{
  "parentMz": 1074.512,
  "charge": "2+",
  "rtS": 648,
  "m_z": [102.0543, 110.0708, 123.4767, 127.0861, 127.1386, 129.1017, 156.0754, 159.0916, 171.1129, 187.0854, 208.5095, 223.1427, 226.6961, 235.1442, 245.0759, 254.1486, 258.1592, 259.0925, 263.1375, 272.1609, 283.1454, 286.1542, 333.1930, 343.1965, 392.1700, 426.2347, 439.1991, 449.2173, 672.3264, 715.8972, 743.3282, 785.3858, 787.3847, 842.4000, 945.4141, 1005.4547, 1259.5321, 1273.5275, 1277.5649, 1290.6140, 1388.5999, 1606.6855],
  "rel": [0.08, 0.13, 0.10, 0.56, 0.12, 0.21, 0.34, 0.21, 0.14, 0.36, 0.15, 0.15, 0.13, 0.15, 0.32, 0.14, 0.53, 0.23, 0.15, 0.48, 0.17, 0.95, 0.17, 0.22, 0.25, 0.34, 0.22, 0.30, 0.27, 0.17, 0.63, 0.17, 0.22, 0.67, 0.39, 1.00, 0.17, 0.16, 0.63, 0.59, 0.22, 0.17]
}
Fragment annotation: 333.1930 = y2, 672.3264 = y5, 945.4141 = y8, 1277.5649 = y11, 272.1609 = b3, 343.1965 = b4, 129.1017 = y1-H2O, 1388.5999 = y12-NH3, 254.1486 = b3-H2O, 426.2347 = b5-H2O, 102.0543 = immonium E, 110.0708 = immonium H, 159.0916 = immonium W
Proposed peptide: TGLATVEAQGFQASDMHAWK
Confidence: 0.90
Monoisotopic mass: 2147.0106 Da | Intensity explained: 27% | Observed mass: 2147.009 Da

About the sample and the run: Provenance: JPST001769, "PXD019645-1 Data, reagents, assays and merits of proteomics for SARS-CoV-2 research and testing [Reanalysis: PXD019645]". Digestion: trypsin. Measured on Orbitrap Fusion Lumos.